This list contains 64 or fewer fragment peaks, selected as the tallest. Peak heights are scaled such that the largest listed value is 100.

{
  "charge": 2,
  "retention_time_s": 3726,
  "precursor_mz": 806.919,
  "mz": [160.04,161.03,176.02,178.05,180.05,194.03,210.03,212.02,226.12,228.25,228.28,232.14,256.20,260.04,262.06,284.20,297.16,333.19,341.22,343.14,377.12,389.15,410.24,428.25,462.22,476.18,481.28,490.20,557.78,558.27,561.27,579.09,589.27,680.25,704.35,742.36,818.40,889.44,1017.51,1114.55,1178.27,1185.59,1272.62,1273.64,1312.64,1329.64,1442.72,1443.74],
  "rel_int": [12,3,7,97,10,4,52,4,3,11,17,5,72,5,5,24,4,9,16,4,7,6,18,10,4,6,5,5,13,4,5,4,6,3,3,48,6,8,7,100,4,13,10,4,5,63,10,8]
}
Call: [Carbamidomethyl]-ILGSAPQANLEETGR
Confidence in the match: 80%
Neutral mass: 1611.823 Da
Fragment ions: 226.12 = internal-PQ | 232.14 = y(2) | 256.20 = a(2) | 284.20 = b(2) | 297.16 = internal-APQ | 333.19 = y(3) | 341.22 = b(3) | 410.24 = b(4)-H2O | 428.25 = b(4) | 481.28 = b(5)-H2O | 557.78 = y(10)^2+ | 704.35 = y(6) | 818.40 = y(7) | 889.44 = y(8) | 1017.51 = y(9) | 1114.55 = y(10) | 1185.59 = y(11) | 1272.62 = y(12) | 1312.64 = y(13)-NH3 | 1329.64 = y(13) | 1442.72 = y(14)

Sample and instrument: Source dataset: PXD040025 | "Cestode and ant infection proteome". Taxon: Temnothorax nylanderi. The protease used was trypsin. Instrument used: Q Exactive HF. Fragmentation used: HCD.